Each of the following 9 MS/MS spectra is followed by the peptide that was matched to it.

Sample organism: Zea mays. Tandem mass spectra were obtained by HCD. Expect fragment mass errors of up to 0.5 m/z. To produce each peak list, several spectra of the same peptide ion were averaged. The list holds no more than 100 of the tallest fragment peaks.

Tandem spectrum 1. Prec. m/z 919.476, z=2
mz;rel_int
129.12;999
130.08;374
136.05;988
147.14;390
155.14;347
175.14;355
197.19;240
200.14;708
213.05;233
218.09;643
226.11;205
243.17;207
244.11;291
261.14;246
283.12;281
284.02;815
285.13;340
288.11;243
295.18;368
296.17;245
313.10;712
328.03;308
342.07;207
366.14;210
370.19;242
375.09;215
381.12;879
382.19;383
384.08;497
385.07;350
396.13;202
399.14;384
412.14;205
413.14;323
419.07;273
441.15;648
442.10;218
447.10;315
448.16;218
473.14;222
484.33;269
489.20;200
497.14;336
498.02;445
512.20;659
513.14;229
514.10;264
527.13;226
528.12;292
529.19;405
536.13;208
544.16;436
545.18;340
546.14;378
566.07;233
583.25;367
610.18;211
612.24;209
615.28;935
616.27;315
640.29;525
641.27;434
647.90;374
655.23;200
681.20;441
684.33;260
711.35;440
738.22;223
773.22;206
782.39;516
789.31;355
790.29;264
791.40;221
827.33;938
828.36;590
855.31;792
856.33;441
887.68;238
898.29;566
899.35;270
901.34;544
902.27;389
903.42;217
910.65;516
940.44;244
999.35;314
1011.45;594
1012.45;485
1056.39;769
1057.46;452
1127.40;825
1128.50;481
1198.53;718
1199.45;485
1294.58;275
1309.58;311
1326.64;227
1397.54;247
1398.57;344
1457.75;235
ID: KAIGAAQAAGTAPDAYYAK (prob. 99%)
Fragment annotation:
147.14 → y1
218.09 → y2
381.12 → y3
544.16 → y4
615.28 → y5
827.33 → y7
898.29 → y8
999.35 → y9
1056.39 → y10
1127.40 → y11
1198.53 → y12
1326.64 → y13
1397.54 → y14
855.31 → y18++
200.14 → b2
313.10 → b3
370.19 → b4
441.15 → b5
512.20 → b6
640.29 → b7
711.35 → b8
782.39 → b9
940.44 → b11
1011.45 → b12
1294.58 → b15
1457.75 → b16
527.13 → y4-NH3
342.07 → a4
484.33 → a6
612.24 → a7
910.65 → precursor-H2O++
136.05 → imm Y
442.10 → b5 isotope
513.14 → b6 isotope
616.27 → y5 isotope
828.36 → y7 isotope
899.35 → y8 isotope
1012.45 → b12 isotope
1057.46 → y10 isotope
1128.50 → y11 isotope
1199.45 → y12 isotope

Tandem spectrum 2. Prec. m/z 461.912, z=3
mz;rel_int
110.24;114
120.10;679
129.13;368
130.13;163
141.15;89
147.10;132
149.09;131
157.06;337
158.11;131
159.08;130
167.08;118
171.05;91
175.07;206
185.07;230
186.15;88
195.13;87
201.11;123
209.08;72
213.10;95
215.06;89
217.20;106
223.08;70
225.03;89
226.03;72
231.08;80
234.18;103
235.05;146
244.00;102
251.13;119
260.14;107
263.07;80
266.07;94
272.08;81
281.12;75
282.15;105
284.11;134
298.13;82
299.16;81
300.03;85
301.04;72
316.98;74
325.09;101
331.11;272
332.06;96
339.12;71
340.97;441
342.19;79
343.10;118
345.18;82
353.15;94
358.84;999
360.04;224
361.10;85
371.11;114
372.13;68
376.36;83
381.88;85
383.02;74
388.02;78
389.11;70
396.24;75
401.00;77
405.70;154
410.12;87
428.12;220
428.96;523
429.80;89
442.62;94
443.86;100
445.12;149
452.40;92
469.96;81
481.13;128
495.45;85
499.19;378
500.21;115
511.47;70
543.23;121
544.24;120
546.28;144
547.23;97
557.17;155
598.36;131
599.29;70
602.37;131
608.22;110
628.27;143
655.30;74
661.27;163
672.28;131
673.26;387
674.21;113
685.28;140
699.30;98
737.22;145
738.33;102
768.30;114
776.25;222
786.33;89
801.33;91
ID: KVAEEAASVASGHK (prob. 99%)
Fragment annotation:
147.10 → y1
284.11 → y2
340.97 → y3
499.19 → y5
685.28 → y7
343.10 → y7++
543.23 → y11++
557.17 → b5
699.30 → b7
786.33 → b8
266.07 → y2-H2O
481.13 → y5-H2O
281.12 → b3-H2O
282.15 → b3-NH3
410.12 → b4-H2O or y4-H2O
428.12 → y4 or b4
628.27 → b6 or y13++
500.21 → y5 isotope

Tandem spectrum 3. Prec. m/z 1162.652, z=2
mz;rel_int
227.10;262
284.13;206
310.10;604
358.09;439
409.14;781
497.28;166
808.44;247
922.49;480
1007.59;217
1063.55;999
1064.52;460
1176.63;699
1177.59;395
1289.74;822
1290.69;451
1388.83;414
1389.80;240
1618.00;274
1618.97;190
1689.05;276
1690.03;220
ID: INPPDVAQTVLIFAAGTGISAIR (prob. 90%)
Fragment annotation:
1063.55 → y11
1176.63 → y12
1289.74 → y13
1388.83 → y14
1618.00 → y16
1689.05 → y17
1007.59 → a10
1064.52 → y11 isotope
1177.59 → y12 isotope
1290.69 → y13 isotope
1389.80 → y14 isotope
1618.97 → y16 isotope
1690.03 → y17 isotope

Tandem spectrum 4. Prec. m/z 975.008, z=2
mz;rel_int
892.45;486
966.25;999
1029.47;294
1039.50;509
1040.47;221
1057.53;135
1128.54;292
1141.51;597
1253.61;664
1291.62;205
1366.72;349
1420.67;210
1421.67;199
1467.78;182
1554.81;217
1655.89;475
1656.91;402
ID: HGVTSTLITFASTASATQR (prob. 90%)
Fragment annotation:
892.45 → y9
1039.50 → y10
1253.61 → y12
1366.72 → y13
1467.78 → y14
1554.81 → y15
1655.89 → y16
1057.53 → b10
1128.54 → b11
1029.47 → a10
966.25 → precursor-H2O++
1040.47 → y10 isotope
1656.91 → y16 isotope

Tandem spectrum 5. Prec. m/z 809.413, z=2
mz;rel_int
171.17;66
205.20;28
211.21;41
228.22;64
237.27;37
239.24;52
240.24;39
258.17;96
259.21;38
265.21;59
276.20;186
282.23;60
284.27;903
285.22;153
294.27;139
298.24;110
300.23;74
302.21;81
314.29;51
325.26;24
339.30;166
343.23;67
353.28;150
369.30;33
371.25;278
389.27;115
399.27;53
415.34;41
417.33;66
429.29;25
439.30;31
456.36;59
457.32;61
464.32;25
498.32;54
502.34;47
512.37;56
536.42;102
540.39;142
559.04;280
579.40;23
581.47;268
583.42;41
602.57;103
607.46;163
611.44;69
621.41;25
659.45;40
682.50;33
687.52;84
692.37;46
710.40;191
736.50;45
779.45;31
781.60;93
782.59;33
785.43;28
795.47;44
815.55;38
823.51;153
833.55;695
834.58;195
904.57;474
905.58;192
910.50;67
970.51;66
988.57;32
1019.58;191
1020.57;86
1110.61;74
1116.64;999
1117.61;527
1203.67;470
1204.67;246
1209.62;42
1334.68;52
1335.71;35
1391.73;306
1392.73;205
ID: ILGMSPDAPEAEIFK (prob. 99%)
Fragment annotation:
294.27 → y2
536.42 → y4
607.46 → y5
736.50 → y6
833.55 → y7
417.33 → y7++
904.57 → y8
1019.58 → y9
1116.64 → y10
559.04 → y10++
1203.67 → y11
602.57 → y11++
1334.68 → y12
1391.73 → y13
284.27 → b3
415.34 → b4
502.34 → b5
785.43 → b8
276.20 → y2-H2O
389.27 → y3-H2O
815.55 → y7-H2O
687.52 → y13-H2O++
581.47 → b6-H2O
834.58 → y7 isotope
905.58 → y8 isotope
1020.57 → y9 isotope
1117.61 → y10 isotope
1204.67 → y11 isotope
1335.71 → y12 isotope
1392.73 → y13 isotope

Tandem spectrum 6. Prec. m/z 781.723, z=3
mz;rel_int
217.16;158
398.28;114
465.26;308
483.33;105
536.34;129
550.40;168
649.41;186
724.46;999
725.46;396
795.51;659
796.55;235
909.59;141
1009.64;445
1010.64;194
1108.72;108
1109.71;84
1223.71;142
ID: FSLYFLGYEDVTLAPDDHIK (prob. 90%)
Fragment annotation:
724.46 → y6
795.51 → y7
398.28 → y7++
1009.64 → y9
1108.72 → y10
1223.71 → y11
217.16 → b2-H2O
483.33 → a4
725.46 → y6 isotope
796.55 → y7 isotope
1010.64 → y9 isotope
1109.71 → y10 isotope

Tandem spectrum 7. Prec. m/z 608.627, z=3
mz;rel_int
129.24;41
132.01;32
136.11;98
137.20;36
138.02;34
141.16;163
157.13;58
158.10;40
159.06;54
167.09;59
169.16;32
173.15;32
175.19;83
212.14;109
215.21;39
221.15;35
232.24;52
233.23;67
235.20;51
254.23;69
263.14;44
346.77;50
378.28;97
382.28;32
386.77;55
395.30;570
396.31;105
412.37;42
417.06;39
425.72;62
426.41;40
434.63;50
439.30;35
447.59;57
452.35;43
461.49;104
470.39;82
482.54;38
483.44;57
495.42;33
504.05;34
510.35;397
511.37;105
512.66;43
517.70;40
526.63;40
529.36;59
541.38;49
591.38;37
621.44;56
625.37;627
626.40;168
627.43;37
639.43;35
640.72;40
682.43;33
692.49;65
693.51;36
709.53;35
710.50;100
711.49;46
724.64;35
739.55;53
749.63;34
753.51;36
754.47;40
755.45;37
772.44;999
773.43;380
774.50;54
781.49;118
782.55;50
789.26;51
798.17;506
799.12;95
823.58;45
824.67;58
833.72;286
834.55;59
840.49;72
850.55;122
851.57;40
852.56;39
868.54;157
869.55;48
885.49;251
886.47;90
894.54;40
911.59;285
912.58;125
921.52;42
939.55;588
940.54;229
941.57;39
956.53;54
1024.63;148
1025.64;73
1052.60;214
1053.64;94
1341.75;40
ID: GTAPRPGSGSALFDDYGR (prob. 99%)
Fragment annotation:
175.19 → y1
232.24 → y2
395.30 → y3
510.35 → y4
625.37 → y5
772.44 → y6
386.77 → y6++
885.49 → y7
956.53 → y8
1341.75 → y13
749.63 → y14++
798.17 → y15++
833.72 → y16++
483.44 → b5
781.49 → b9
868.54 → b10
939.55 → b11
470.39 → b11++
1052.60 → b12
215.21 → y2-NH3
378.28 → y3-NH3
141.16 → b2-H2O
212.14 → b3-H2O
850.55 → b10-H2O
921.52 → b11-H2O
461.49 → b11-H2O++
911.59 → a11
1024.63 → a12
136.11 → imm Y
396.31 → y3 isotope
511.37 → y4 isotope
626.40 → y5 isotope
773.43 → y6 isotope
782.55 → b9 isotope
851.57 → b10-H2O isotope
869.55 → b10 isotope
886.47 → y7 isotope
940.54 → b11 isotope
1053.64 → b12 isotope

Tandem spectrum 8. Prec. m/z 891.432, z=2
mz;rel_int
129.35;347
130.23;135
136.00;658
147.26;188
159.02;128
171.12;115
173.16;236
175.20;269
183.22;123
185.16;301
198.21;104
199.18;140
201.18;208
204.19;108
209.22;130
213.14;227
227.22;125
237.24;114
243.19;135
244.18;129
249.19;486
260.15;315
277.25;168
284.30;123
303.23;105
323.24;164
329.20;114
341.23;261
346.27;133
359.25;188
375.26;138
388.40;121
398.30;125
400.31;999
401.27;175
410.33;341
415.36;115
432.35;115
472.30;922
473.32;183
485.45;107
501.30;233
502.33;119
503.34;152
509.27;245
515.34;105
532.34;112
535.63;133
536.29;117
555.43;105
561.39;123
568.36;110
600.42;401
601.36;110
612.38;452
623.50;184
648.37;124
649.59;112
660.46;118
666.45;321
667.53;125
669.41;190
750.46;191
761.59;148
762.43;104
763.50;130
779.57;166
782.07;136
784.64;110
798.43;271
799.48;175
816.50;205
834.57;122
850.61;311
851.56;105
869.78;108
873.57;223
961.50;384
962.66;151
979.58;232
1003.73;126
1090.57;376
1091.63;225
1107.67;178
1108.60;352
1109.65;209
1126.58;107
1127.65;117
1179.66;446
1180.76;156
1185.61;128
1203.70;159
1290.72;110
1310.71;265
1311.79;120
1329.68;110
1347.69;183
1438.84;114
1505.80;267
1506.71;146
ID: IVMQMAEEAIYAQER (prob. 98%)
Fragment annotation:
175.20 → y1
432.35 → y3
503.34 → y4
666.45 → y5
779.57 → y6
850.61 → y7
979.58 → y8
1108.60 → y9
1179.66 → y10
1310.71 → y11
1438.84 → y12
213.14 → b2
472.30 → b4
648.37 → y5-H2O
185.16 → a2
136.00 → imm Y
473.32 → b4 isotope
667.53 → y5 isotope
851.56 → y7 isotope
1109.65 → y9 isotope
1180.76 → y10 isotope
1311.79 → y11 isotope

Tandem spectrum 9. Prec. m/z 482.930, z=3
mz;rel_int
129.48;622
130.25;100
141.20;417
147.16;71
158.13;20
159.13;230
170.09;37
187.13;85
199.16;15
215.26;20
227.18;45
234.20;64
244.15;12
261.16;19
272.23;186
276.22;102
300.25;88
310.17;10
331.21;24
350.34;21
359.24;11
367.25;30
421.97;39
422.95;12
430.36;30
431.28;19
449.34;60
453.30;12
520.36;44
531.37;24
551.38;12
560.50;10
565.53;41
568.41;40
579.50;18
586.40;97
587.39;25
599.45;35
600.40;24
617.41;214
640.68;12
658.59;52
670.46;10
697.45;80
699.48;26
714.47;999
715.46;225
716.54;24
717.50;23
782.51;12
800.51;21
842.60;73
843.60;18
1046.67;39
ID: IWTGFKPPATNSK (prob. 99%)
Fragment annotation:
147.16 → y1
234.20 → y2
449.34 → y4
520.36 → y5
617.41 → y6
714.47 → y7
842.60 → y8
421.97 → y8++
1046.67 → y10
300.25 → b2
367.25 → b6++
331.21 → y3-NH3
697.45 → y7-NH3
565.53 → y11-H2O++
658.59 → y12-H2O++
272.23 → a2
430.36 → a4
159.13 → imm W
715.46 → y7 isotope
843.60 → y8 isotope